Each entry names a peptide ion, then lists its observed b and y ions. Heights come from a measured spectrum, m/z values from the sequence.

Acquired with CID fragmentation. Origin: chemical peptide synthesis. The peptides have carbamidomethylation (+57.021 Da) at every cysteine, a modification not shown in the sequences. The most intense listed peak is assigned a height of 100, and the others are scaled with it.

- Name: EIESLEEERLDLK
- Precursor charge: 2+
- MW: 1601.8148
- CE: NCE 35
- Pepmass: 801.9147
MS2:
mz:243.1339; h:2; label:b2
mz:260.1969; h:27; label:y2
mz:372.1765; h:2; label:b3
mz:375.2238; h:3; label:y3
mz:459.2086; h:2; label:b4
mz:488.3079; h:4; label:y4
mz:516.2720; h:3; label:y8++
mz:558.2644; h:3; label:b9++
mz:572.2926; h:2; label:b5
mz:572.8140; h:2; label:y9++
mz:616.3301; h:19; label:y10++
mz:644.4090; h:16; label:y5
mz:672.3199; h:5; label:b11++
mz:680.8514; h:18; label:y11++
mz:701.3352; h:2; label:b6
mz:728.8619; h:3; label:b12++
mz:737.3934; h:25; label:y12++
mz:773.4516; h:16; label:y6
mz:830.3778; h:1; label:b7
mz:902.4942; h:16; label:y7
mz:959.4204; h:2; label:b8
mz:1031.5367; h:23; label:y8
mz:1115.5215; h:5; label:b9
mz:1144.6208; h:7; label:y9
mz:1228.6056; h:6; label:b10
mz:1231.6528; h:11; label:y10
mz:1343.6326; h:100; label:b11
mz:1360.6954; h:5; label:y11
mz:1456.7166; h:17; label:b12

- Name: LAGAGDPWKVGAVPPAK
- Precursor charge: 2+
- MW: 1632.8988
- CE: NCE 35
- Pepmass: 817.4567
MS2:
mz:313.1870; h:1; label:b4
mz:315.2027; h:9; label:y3
mz:412.2554; h:97; label:y4
mz:485.2354; h:14; label:b6
mz:511.3239; h:6; label:y5
mz:575.3426; h:13; label:y11++
mz:582.3610; h:4; label:y6
mz:611.8326; h:1; label:b13++
mz:632.8561; h:3; label:y12++
mz:639.3824; h:19; label:y7
mz:660.3589; h:2; label:b14++
mz:661.3668; h:7; label:y13++
mz:696.8853; h:5; label:y14++
mz:708.8853; h:2; label:b15++
mz:725.3961; h:32; label:y15++
mz:738.4509; h:43; label:y8
mz:744.4039; h:4; label:b16++
mz:760.9146; h:8; label:y16++
mz:768.3675; h:12; label:b8
mz:866.5458; h:9; label:y9
mz:896.4625; h:5; label:b9
mz:995.5309; h:11; label:b10
mz:1052.6251; h:4; label:y10
mz:1123.5895; h:6; label:b12
mz:1149.6779; h:65; label:y11
mz:1222.6578; h:100; label:b13
mz:1264.7048; h:3; label:y12
mz:1319.7107; h:4; label:b14
mz:1321.7263; h:4; label:y13
mz:1487.8005; h:3; label:b16

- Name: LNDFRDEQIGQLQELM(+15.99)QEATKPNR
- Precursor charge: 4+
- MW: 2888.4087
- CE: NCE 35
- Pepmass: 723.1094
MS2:
mz:228.1343; h:2; label:b2
mz:257.6584; h:1; label:y4++
mz:343.1612; h:3; label:b3
mz:386.2146; h:10; label:y3
mz:408.2221; h:2; label:y7++
mz:445.7038; h:2; label:b7++
mz:472.2514; h:3; label:y8++
mz:487.5769; h:7; label:y12+++
mz:509.7331; h:16; label:b8++
mz:514.3096; h:4; label:y4
mz:525.2716; h:6; label:y13+++
mz:545.7691; h:11; label:y9++
mz:566.2751; h:15; label:b9++
mz:567.9578; h:3; label:y14+++
mz:586.9650; h:12; label:y15+++
mz:594.7858; h:10; label:b10++
mz:602.3112; h:28; label:y10++
mz:615.3573; h:3; label:y5
mz:624.6597; h:14; label:y16+++
mz:646.3307; h:2; label:b5
mz:658.8151; h:33; label:b11++
mz:666.8325; h:44; label:y11++
mz:686.3944; h:4; label:y6
mz:710.3600; h:4; label:y18+++
mz:715.3572; h:21; label:b12++
mz:730.8618; h:16; label:y12++
mz:761.3577; h:3; label:b6
mz:779.3864; h:11; label:b13++
mz:787.4037; h:52; label:y13++
mz:800.7360; h:3; label:y20+++
mz:815.4370; h:2; label:y7
mz:835.4077; h:3; label:b21+++
mz:843.9077; h:12; label:b14++
mz:849.7589; h:15; label:y21+++
mz:851.4330; h:35; label:y14++
mz:879.9438; h:100; label:y15++
mz:888.1012; h:49; label:y22+++
mz:890.4003; h:4; label:b7
mz:900.4498; h:2; label:b15++
mz:905.7729; h:7; label:b23+++
mz:926.1155; h:18; label:y23+++
mz:936.4858; h:22; label:y16++
mz:943.4955; h:3; label:y8
mz:1000.5151; h:2; label:y17++
mz:1018.4589; h:18; label:b8
mz:1131.5430; h:11; label:b9
mz:1188.5643; h:6; label:b10
mz:1316.6229; h:3; label:b11

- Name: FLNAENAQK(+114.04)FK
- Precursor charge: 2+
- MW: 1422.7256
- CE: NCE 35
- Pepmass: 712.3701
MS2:
mz:261.1598; h:71; label:b2
mz:294.1812; h:6; label:y2
mz:375.2027; h:18; label:b3
mz:425.2325; h:1; label:y6++
mz:446.2398; h:22; label:b4
mz:489.7538; h:4; label:y7++
mz:525.2723; h:4; label:y8++
mz:536.3191; h:75; label:y3
mz:565.7831; h:20; label:b9++
mz:575.2824; h:25; label:b5
mz:582.2938; h:74; label:y9++
mz:638.8359; h:11; label:y10++
mz:664.3777; h:42; label:y4
mz:689.3253; h:19; label:b6
mz:735.4148; h:41; label:y5
mz:760.3624; h:18; label:b7
mz:849.4577; h:83; label:y6
mz:888.4210; h:33; label:b8
mz:978.5003; h:51; label:y7
mz:1049.5375; h:33; label:y8
mz:1130.5588; h:2; label:b9
mz:1163.5803; h:100; label:y9
mz:1276.6644; h:2; label:y10
mz:1277.6273; h:7; label:b10